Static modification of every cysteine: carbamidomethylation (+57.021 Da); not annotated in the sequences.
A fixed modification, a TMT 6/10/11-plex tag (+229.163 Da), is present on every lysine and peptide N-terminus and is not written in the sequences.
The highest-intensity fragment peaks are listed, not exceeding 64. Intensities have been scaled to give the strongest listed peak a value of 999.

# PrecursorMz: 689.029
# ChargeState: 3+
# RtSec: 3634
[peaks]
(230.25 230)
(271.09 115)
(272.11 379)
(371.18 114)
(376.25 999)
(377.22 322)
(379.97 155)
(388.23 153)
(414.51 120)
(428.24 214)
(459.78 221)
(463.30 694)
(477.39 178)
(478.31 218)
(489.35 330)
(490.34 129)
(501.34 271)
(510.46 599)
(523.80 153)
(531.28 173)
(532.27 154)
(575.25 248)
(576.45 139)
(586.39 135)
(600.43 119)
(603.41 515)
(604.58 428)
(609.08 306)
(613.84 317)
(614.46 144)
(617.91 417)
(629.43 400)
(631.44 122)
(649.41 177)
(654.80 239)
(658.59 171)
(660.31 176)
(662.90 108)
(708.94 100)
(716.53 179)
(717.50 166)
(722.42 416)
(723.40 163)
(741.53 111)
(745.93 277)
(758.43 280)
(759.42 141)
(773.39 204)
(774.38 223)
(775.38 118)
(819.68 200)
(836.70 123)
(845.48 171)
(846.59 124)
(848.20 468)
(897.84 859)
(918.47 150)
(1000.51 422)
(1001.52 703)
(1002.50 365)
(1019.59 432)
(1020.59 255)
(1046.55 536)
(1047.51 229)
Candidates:
  GTLQECQPTVFFGVPR: 0.99
Modifications: only the fixed ones | Molecular formula: C90[13C]4H146N23[15N]O26S | Monoisotopic mass: 2064.0665 Da | Explained intensity: 42% | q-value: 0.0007 | Source protein: AMP-dependent synthetase/ligase domain-containing protein (PECAL_1P09610, A0A8J2SBP7) | Protein's organism: Pelagomonas calceolata | Order not fixed by the main ion series: G1-T2, P8-V10, P15-R16
Peaks accounted for:
ion	m/z
y2	272.11
y3	371.18
b2	388.23
y4	428.24
b3	501.34
y9^2	510.46
y5	575.25
b9-H2O^2	613.84
b4	629.43
y11^2	654.80
y6	722.42
y6 iso1	723.40
b11^2	745.93
b5	758.43
b5 iso1	759.42
b12^2	819.68
b13^2	848.20
b14^2	897.84
b6	918.47
y9	1019.59
y9 iso1	1020.59
b7	1046.55
b7 iso1	1047.51

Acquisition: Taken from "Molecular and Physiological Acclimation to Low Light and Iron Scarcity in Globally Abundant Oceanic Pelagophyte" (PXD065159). The sample analysed here came from Pelagomonas calceolata. The study examines how the marine pelagophyte Pelagomonas calceolata acclimates to combined iron and light limitation. Cultures grown at high or low light and iron replete, deplete, or iron-resupplied were sampled at day and night for TMT-labelled proteomics, pooled into five TMT 10-plex sets with internal reference channels and fractionated by high-pH chromatography. Sample conditions: strain: CCMP1756; material: cells; medium: Aquil synthetic seawater; mixed conditions: iron replete, deplete and resupply at high and low light, day and night, plus pooled reference; fraction: 3. Digestion of the proteins employed trypsin. The instrument in this experiment was LTQ Orbitrap Velos; ions were fragmented by CID. Low-resolution MS/MS; allow 0.5 m/z on fragment masses.